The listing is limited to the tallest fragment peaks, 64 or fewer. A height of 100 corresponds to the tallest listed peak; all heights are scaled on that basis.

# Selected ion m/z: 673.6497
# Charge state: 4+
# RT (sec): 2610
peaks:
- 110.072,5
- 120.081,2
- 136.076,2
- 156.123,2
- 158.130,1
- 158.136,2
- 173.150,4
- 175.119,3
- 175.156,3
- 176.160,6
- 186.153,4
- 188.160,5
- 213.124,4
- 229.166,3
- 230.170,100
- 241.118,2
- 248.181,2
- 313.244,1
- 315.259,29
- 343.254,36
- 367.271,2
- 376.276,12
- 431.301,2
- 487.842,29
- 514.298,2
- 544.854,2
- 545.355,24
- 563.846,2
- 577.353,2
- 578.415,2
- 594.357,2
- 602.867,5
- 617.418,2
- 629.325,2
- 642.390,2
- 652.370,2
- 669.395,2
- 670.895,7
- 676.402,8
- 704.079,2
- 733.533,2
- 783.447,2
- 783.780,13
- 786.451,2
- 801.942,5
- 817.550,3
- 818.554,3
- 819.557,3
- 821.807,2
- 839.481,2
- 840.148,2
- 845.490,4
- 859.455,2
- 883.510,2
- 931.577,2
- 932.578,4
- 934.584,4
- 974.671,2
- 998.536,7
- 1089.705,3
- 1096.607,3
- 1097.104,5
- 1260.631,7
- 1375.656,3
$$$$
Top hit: [TMT6plex]-IPE[Methyl]GEK[TMT6plex]VDFDDIQK[TMT6plex]K[TMT6plex] 0.45 / [TMT6plex]-IPEGE[Methyl]K[TMT6plex]VDFDDIQK[TMT6plex]K[TMT6plex] 0.45 / anything else 0.10
The fragments leave the site open.
From protein: Troponin T, fast skeletal muscle (Tnnt3, Q9QZ47)
Position in protein: 62-76
Species: Mus musculus
Precursor neutral mass: 2690.570 Da
Matched peaks (first sequence): 230.170 intact tag, 343.254 b1, 487.842 y4(2+), 315.259 a1, 545.355 y5(2+), 783.780 y14(3+), 376.276 y1, 676.402 y7(2+), 670.895 b8(2+), 801.942 b10(2+), 602.867 y6(2+), 213.124 internal PE[Methyl]-CO, 1089.705 y5, 883.510 internal PE[Methyl]GEK[TMT6plex]V, 431.301 y3(2+), 859.455 b11(2+), 733.533 y2, 563.846 b6(2+), 120.081 imm F, 241.118 internal PE[Methyl], 594.357 y6-NH3(2+), 367.271 y2(2+), 974.671 y4, 669.395 prec-NH3(4+), 783.447 y9(2+)

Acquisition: Sample: Mus musculus. Recorded for this sample: strain: C57BL/6 background; material: tibialis anterior muscle; health: mixed: healthy and Duchenne muscular dystrophy models; multiplexed genotypes: wild type, mdx, mdx52 (3 mice each); fraction: IEF fraction 64. Enzymatic digestion was performed using trypsin. The measurements used Q Exactive as the mass spectrometer and HCD for fragmentation.